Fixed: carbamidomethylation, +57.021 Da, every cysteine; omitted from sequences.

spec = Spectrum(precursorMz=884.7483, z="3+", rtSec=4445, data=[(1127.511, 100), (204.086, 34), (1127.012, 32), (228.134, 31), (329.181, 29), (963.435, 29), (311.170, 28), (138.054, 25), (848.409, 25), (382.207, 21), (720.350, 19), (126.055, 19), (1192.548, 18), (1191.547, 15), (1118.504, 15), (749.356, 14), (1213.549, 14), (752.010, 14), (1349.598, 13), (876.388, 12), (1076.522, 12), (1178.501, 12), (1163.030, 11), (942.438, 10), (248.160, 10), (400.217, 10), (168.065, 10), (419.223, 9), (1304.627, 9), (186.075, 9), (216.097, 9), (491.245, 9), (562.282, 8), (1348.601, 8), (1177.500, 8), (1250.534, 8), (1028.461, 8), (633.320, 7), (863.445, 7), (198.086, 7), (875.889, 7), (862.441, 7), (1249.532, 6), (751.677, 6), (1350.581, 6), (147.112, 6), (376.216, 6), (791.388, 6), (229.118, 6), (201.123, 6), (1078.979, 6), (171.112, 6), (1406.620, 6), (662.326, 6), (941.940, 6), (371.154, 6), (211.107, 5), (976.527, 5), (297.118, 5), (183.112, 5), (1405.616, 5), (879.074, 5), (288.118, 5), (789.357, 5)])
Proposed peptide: INTAPTGDGVNDAVIDLNGASAADQTK with an aluminium ion in place of three protons (+23.958 Da); the site is not settled (very likely, 90%)
Organism: Nitrososphaera viennensis
Interpreted peaks: y1 147.112; int(GAS-H2O) 198.086; b2-NH3 211.107; int(GAS) 216.097; b2 228.134; y2 248.160; b3-H2O 311.170; b3 329.181; int(PTGD) 371.154; y3 376.216; b4-H2O 382.207; b4 400.217; y4 491.245; y5 562.282; y6 633.320; y7 720.350; y8 791.388; y9 848.409; precursor-NH3+++ 879.074; y19++ 941.940; y19++ M+1 942.438; y23-NH3++ 1118.504; y23++ 1127.012; b14 1349.598

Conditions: Source species: Nitrososphaera viennensis EN76. Recorded for this sample: strain: EN76; material: membrane protein complex (ammonia monooxygenase band); treatment: DSSO cross-linking; medium: freshwater medium with ammonium chloride and pyruvate, continuous culture; extract: DDM membrane extract, BN-PAGE band 7. Proteins were proteolysed with trypsin. The spectra come from Q Exactive HF, and fragmentation was by HCD.